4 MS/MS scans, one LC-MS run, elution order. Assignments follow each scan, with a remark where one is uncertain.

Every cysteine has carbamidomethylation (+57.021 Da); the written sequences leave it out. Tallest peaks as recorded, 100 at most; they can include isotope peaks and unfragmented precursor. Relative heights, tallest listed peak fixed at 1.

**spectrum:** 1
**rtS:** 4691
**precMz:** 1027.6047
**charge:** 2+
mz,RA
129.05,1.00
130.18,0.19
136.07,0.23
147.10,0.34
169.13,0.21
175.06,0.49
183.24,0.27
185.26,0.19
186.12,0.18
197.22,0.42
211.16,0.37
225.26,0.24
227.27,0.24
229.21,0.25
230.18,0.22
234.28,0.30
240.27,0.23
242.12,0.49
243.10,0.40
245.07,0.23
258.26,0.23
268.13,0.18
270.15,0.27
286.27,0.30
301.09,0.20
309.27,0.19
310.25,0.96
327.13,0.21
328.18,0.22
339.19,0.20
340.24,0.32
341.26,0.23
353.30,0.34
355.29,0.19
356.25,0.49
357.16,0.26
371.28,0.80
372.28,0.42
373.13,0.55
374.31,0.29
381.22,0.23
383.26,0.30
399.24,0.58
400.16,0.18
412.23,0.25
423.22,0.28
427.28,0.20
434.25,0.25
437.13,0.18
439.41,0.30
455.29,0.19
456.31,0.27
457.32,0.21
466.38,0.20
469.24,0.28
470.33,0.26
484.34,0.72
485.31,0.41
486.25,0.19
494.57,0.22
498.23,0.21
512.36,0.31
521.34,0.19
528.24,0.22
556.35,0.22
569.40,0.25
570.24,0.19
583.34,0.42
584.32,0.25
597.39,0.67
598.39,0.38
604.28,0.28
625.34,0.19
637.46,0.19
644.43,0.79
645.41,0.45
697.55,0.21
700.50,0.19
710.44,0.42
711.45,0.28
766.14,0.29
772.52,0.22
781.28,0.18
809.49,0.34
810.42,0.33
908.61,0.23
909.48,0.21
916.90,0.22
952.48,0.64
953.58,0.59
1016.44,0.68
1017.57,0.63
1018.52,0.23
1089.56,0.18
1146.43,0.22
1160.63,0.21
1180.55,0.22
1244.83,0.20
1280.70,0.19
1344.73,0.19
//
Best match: LKEILIVVEPM(+15.99)QPLSISK at M+1
Conf.: 99%
Monoisotopic mass: 2052.1905 Da; Intensity explained: 26%; Order not fixed by the main ion series: L1-K2, P10-M11, P13-L14, S15-I16
Peak assignments: y1-H2O at 129.05 | y1 at 147.10 | y2 at 234.28 | b2 at 242.12 | b3-H2O at 353.30 | b3 at 371.28 | y4 at 434.25 | a4 at 456.31 | b4-H2O at 466.38 | b4 at 484.34 | a5 at 569.40 | b5 at 597.39 | y6 at 644.43 | b6 at 710.44 | y7 at 772.52 | b7 at 809.49 | b8 at 908.61 | y9 at 1016.44

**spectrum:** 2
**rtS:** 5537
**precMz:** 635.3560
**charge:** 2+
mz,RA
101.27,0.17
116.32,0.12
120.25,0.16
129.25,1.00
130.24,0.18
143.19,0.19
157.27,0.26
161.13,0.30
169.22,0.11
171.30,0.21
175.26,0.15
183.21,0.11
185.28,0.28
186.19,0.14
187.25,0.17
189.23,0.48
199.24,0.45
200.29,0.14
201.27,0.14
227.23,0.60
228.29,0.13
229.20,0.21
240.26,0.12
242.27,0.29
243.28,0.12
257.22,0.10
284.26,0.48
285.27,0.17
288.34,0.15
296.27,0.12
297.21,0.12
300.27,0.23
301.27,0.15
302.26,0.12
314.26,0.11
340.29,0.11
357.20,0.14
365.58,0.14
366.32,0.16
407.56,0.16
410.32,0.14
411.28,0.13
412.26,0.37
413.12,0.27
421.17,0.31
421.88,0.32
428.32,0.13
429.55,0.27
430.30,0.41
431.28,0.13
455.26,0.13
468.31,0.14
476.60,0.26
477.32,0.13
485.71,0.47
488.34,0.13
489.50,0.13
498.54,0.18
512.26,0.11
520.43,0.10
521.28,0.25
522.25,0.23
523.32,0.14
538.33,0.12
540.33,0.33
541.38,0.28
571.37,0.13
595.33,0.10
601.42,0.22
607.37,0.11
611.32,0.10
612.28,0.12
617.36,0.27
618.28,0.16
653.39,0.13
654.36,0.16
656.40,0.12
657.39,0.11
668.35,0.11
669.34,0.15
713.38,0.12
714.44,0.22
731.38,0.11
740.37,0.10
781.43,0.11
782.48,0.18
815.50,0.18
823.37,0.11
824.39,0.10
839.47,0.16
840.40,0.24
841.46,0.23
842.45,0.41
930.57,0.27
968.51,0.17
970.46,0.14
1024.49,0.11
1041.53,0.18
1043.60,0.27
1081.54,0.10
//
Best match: (+26.02)-AELDTLLAEIR
Conf.: 35%
Peak assignments: y1 at 175.26 | a2 at 199.24 | b2 at 227.23 | y2 at 288.34 | b3 at 340.29 | b4 at 455.26 | y4 at 488.34 | b5-H2O at 538.33 | y5 at 601.42 | b6 at 669.34 | y6 at 714.44 | b7 at 782.48 | y7 at 815.50 | y8 at 930.57 | y9 at 1043.60

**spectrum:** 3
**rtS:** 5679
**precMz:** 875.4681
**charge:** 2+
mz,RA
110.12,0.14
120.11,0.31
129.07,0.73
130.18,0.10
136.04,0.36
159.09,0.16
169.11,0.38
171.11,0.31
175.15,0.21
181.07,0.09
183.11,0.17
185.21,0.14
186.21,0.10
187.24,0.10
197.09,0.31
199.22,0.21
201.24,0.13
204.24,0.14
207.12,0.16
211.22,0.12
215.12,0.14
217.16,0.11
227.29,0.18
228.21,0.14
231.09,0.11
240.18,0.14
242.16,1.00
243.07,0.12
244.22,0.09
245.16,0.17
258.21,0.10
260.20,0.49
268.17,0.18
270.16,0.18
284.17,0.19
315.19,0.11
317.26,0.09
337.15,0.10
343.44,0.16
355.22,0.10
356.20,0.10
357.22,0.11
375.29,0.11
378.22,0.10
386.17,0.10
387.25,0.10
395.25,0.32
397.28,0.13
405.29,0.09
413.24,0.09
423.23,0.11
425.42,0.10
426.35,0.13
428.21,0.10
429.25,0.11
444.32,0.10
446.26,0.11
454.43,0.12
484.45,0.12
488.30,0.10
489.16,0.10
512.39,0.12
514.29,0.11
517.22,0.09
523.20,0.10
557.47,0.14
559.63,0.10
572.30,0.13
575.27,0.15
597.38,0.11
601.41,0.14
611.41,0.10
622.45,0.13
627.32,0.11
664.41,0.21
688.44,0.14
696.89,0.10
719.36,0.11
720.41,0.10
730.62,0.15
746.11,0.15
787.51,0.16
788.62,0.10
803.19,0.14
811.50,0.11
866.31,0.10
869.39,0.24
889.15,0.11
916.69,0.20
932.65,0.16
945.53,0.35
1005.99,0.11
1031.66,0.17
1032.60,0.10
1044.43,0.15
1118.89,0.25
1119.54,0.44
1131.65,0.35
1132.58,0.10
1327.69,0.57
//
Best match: STAYPVSVASVIQ(+0.98)ELGK
Conf.: 99%
Monoisotopic mass: 1748.9196 Da; Precursor mass error: +1.2 ppm; Intensity explained: 37%; Order not fixed by the main ion series: S1-A3, P5-V6, S7-V8, A9-S10, V11-I12, G16-K17
Peak assignments: y1-H2O at 129.07 | imm(Y) at 136.04 | b2-H2O at 171.11 | y2 at 204.24 | b3-H2O at 242.16 | b3 at 260.20 | y3 at 317.26 | a4 at 395.25 | b4-H2O at 405.29 | b4 at 423.23 | y4 at 446.26 | y5 at 575.27 | b6-H2O at 601.41 | y13(2+) at 664.41 | y6 or b7-H2O at 688.44 | y14(2+) at 746.11 | y7 at 787.51 | y7 M+1 at 788.62 | y9 at 945.53 | y10 or b11-H2O at 1044.43 | y11 at 1131.65 | y11 M+1 at 1132.58 | y13 at 1327.69

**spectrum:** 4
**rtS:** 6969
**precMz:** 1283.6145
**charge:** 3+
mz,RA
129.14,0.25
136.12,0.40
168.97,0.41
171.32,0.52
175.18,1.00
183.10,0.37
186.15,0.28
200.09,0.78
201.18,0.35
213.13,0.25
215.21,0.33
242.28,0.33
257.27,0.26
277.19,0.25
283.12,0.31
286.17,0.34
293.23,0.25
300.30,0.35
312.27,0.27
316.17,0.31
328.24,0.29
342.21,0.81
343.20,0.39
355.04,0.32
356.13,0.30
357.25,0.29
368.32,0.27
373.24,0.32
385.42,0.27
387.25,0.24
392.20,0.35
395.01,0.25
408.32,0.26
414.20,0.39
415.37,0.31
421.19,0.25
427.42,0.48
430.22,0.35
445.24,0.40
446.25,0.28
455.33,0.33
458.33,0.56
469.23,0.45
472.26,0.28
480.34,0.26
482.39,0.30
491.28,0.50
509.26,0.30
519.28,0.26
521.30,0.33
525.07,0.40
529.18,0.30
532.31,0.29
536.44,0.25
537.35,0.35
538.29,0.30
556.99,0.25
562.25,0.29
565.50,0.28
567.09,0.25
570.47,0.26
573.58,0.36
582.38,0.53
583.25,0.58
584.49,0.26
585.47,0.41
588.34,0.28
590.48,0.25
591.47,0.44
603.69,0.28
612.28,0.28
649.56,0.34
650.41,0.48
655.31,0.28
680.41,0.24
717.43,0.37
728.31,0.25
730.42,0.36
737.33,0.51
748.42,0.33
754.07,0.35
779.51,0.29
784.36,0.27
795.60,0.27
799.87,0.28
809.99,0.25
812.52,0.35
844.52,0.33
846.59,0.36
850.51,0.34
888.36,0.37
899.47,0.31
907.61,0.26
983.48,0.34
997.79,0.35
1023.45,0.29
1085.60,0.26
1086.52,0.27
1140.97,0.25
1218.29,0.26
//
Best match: AQQYEYDLIVATGDLAQDQSAAAYQHFAEGIASFR at M+1
Conf.: 75%
Peak assignments: imm(Y) at 136.12 | y1 at 175.18 | b2 at 200.09 | a3 at 300.30 | b3 at 328.24 | y4 at 480.34 | b4 at 491.28 | y6 at 650.41 | y7 at 779.51 | y14(2+) or b14(2+) at 784.36 | y8 at 850.51 | y9 or b18(2+) at 997.79 | y21(2+) or b21(2+) at 1140.97 | y23-H2O(2+) at 1218.29

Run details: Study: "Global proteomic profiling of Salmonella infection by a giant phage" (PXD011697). The sample was obtained from Salmonella phage SPN3US. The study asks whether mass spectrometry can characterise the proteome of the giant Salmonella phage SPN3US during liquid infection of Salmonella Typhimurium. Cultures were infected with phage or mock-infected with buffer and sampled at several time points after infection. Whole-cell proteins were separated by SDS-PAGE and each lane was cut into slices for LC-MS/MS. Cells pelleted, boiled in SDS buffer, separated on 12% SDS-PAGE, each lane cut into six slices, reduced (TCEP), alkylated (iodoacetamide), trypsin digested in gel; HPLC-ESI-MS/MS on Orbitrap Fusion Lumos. Sample details: material: cells; medium: M9CA medium with glucose. Digest: trypsin. Measurements were performed with Orbitrap Fusion Lumos as the instrument. Fragment masses are of low resolution, good to about 0.5 m/z.